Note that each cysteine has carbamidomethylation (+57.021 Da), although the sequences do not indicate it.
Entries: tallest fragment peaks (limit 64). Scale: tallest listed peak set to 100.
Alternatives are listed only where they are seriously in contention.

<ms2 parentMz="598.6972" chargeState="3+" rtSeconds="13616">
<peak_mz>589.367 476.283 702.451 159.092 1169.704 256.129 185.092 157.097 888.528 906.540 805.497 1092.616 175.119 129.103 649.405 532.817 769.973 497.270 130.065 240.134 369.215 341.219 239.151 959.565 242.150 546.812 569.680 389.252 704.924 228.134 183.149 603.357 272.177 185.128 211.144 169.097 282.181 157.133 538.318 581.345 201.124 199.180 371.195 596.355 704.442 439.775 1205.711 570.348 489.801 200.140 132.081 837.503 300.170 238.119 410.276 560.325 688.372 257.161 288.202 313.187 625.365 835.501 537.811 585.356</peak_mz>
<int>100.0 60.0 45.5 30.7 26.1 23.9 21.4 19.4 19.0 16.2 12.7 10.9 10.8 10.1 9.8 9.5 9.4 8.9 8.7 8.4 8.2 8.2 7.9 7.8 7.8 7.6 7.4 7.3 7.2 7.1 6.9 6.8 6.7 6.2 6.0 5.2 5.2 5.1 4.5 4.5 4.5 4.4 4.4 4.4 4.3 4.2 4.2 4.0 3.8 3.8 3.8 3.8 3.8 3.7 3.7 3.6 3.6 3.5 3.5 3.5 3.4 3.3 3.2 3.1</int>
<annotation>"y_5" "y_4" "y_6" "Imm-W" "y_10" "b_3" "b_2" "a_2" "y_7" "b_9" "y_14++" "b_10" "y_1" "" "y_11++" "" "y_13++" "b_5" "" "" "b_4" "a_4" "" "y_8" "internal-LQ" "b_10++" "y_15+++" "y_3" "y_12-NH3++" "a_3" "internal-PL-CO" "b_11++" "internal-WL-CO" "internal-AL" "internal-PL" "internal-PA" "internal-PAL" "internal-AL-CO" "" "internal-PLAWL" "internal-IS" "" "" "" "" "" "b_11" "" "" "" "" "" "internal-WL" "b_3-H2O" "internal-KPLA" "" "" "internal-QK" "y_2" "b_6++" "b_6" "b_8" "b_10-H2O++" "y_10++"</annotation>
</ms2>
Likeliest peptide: SPALQKPLAWLISTLR [very strong]
Molecular formula: C84H140N22O21 | Monoisotopic mass: 1793.0563 Da | Share of listed intensity explained: 86% | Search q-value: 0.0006 | Neutral mass: 1793.070 Da | Specificity: one end was not made by the enzyme | Order taken from the database: P7-L8

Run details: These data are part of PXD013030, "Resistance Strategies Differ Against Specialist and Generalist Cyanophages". Conditions of this sample: organism: Synechococcus; treatment: cyanophage infection. Protein digestion was performed with trypsin. How were the spectra acquired? On Q Exactive, using HCD.